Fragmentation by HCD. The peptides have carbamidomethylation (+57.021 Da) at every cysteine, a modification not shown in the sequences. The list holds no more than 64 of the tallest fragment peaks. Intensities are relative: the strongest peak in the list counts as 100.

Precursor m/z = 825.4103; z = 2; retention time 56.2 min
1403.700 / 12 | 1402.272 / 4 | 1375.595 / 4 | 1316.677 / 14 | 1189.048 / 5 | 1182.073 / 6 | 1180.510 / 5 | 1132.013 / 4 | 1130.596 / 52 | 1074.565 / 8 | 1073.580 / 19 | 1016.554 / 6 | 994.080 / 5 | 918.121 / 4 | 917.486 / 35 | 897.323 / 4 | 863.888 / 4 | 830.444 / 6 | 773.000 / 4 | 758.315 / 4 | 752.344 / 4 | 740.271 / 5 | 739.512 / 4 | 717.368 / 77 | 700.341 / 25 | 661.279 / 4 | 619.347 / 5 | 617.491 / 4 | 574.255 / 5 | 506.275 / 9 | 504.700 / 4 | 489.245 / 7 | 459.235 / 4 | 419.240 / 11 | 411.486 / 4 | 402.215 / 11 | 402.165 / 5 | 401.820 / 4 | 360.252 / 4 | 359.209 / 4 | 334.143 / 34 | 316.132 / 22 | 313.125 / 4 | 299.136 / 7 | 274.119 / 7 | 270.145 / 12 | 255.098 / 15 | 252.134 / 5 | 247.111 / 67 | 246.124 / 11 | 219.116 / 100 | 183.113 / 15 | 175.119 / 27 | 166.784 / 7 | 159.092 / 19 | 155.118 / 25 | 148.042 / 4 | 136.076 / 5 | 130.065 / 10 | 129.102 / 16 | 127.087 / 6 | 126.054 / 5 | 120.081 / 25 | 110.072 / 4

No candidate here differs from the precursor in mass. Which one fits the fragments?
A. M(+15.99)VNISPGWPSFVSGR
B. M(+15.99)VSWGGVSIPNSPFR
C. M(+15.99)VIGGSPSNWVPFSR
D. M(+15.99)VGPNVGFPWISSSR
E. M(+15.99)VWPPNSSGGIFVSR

B - M(+15.99)VSWGGVSIPNSPFR.

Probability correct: 0.99
Fragment annotation: [(219.116, "a2"), (717.368, "y6"), (247.111, "b2"), (1130.596, "y11"), (917.486, "y8"), (334.143, "b3"), (175.119, "y1"), (120.081, "imm. F"), (700.341, "y6-NH3"), (316.132, "b3-H2O"), (1073.580, "y10"), (159.092, "imm. W"), (183.113, "b2-CH4SO"), (1316.677, "y12"), (1403.700, "y13"), (270.145, "b3-CH4SO"), (402.215, "y3-NH3"), (246.124, "int(SW-CO)"), (419.240, "y3"), (506.275, "y4"), (274.119, "int(SW)"), (299.136, "int(PNS)"), (489.245, "y4-NH3"), (830.444, "y7"), (1016.554, "y9")]